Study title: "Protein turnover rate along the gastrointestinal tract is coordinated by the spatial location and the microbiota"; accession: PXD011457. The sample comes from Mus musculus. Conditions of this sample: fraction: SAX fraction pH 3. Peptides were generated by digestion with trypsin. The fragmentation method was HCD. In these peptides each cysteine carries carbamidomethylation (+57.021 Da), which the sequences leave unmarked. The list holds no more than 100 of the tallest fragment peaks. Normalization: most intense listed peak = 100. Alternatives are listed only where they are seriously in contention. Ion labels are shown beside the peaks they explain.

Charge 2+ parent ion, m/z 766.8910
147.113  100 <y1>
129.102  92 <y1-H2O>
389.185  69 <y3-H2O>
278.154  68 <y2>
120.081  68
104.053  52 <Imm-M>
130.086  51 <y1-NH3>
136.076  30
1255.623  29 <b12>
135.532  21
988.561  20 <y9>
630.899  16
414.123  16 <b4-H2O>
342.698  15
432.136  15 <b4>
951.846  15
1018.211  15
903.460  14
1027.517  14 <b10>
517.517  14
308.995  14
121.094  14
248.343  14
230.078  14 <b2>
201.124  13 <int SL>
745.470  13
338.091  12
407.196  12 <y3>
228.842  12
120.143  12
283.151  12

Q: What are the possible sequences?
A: DNDSLAARLAVEMK
P(correct): 99%
Also possible: none in contention

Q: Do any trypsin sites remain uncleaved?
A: Missed cleavages: 1; C-terminal to R8.